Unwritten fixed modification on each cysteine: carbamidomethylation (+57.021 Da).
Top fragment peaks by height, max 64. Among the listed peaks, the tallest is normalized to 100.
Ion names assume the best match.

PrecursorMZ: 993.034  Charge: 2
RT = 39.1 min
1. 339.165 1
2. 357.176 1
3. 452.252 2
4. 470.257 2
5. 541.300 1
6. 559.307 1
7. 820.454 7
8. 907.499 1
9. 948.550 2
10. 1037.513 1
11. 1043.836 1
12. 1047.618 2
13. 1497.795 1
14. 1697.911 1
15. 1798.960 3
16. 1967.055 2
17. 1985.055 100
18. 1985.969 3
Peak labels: [(452.252, "y4"), (820.454, "y8"), (948.550, "y9 +K"), (1047.618, "y10 +V"), (1497.795, "y14"), (1697.911, "y16 +SL"), (1798.960, "y17 +T"), (559.307, "b6"), (1037.513, "b10"), (357.176, "b4-H2O"), (470.257, "b5-H2O"), (541.300, "b6-H2O"), (1985.055, "parent")]
What it could be:
1. SVTSLASYEVKPGLTAYAK, 90%
Theoretical neutral mass: 1984.0517 Da | Cleavages seen: 8 of 18 | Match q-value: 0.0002 | Source protein: TonB-dependent receptor (CCNA_02910, A0A0H3CBS1) | Protein's organism: Caulobacter vibrioides | Measured neutral mass: 1984.053 Da | Specificity: one end was not made by the enzyme | Order not shown by the fragments: S1-V2, S4-L5, S7-E9, P12-T15, A16-K19

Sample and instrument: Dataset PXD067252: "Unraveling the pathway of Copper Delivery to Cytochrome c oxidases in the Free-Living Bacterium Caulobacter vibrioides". Organism: Caulobacter vibrioides NA1000. Sample details: strain: NA1000; material: whole cells. The enzyme used for digestion was trypsin. Data acquired on timsTOF Pro.